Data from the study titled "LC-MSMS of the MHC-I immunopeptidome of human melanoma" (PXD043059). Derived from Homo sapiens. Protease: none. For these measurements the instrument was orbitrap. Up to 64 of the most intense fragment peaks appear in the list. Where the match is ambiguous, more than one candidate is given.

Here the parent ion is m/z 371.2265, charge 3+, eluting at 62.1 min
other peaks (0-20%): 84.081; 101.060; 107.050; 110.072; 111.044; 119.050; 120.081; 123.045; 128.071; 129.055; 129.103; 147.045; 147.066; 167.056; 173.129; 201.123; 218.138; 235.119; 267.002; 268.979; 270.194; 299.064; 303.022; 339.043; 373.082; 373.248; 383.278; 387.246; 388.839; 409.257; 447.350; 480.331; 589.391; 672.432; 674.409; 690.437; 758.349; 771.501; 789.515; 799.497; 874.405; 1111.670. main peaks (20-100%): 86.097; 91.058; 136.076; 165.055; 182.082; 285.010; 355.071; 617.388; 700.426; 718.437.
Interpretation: RILPHTVLY [high, 99%]
Elemental formula: C53H86N14O12
Error: +2.4 ppm
Bonds covered: 7 of 8
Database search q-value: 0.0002
From protein: F-box only protein 22 (FBXO22, Q8NEZ5)
Residues: 96-104
Stretches of unproven order: R1-I2
Marked peaks: 182.082: y(1)+; 270.194: b(2)+; 383.278: b(3)+; 480.331: b(4)+; 617.388: b(5)+; 718.437: b(6)+; 409.257: b(7)++; 700.426: b(6)-H2O+; 799.497: b(7)-H2O+; 589.391: a(5)+; 1111.670: p+; 173.129: TV-CO internal; 201.123: TV internal; 235.119: PH internal; 86.097: L/I immonium; 110.072: H immonium; 136.076: Y immonium